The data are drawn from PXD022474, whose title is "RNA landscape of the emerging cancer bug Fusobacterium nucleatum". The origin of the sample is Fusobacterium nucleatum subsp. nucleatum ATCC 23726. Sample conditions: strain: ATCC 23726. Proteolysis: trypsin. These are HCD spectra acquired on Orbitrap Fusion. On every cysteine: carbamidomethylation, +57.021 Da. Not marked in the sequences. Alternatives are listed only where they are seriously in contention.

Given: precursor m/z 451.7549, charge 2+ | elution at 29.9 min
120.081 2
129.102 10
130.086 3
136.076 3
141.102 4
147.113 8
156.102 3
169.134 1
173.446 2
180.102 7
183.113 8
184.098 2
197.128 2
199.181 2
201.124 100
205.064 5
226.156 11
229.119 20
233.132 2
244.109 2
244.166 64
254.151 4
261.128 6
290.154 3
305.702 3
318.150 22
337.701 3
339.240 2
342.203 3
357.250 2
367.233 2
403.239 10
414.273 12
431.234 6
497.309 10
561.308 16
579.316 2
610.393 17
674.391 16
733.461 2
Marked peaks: 201.12 a2, 244.17 y2, 318.15 internal LM[Oxidation]G, 229.12 b2, 610.39 y6-64, 561.31 y5, 674.39 y6, 414.27 y4, 226.16 y2-18, 497.31 y5-64, 129.10 y1-18, 147.11 y1, 261.13 internal LM[Oxidation], 431.23 internal LLM[Oxidation]G, 205.06 internal M[Oxidation]G, 130.09 y1-17, 337.70 y6(2+), 342.20 b3, 305.70 y6-64(2+), 357.25 y3, 339.24 y3-18, 233.13 internal LM[Oxidation]-28
Interpretation: DLLM[Oxidation]GLPK, very high, 99%
Monoisotopic mass: 901.4943 Da | Intensity explained: 85% | Bond coverage: 6 of 7 | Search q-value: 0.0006